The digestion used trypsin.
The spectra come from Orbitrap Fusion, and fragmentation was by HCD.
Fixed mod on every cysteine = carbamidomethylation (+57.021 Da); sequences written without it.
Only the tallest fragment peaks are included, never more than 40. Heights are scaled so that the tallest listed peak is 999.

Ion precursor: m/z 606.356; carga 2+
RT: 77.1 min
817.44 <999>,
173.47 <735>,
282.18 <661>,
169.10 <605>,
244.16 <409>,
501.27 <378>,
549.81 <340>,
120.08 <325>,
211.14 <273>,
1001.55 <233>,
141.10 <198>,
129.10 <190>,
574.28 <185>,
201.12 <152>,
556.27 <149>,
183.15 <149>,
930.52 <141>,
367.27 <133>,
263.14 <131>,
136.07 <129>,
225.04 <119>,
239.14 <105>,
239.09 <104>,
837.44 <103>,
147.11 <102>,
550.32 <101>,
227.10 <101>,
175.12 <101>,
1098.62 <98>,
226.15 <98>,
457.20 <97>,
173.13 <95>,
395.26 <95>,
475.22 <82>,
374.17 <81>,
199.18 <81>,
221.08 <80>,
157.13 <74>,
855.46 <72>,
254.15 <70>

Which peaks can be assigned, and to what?
immonium F (120.08), y_1-H2O (129.10), internal-PA-CO (141.10), y_1 (147.11), internal-PA (169.10), internal-TV-CO (173.13), a_2 (183.15), internal-TV (201.12), b_2 (211.14), y_2-H2O (226.15), internal-PE (227.10), y_2 (244.16), b_3 (282.18), a_4 (367.27), internal-PEF (374.17), b_4 (395.26), internal-PEFT (475.22), y_10++ (549.81), internal-PEFTV (574.28), y_7 (817.44), y_8 (930.52), y_9 (1001.55), y_10 (1098.62)

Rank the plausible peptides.
IPALPEFTVPK
Conf.: high
Other candidates: -

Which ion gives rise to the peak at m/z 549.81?
It is y_10++ at m/z 549.81: the last 10 residues (PALPEFTVPK), charge 2+.

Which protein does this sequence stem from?
Apolipoprotein B-100-like protein (ROHU_027250, A0A498LFK2), residues 1186 to 1196.

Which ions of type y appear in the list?
y1, y2, y7, y8, y9 and y10.

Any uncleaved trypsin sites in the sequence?
No.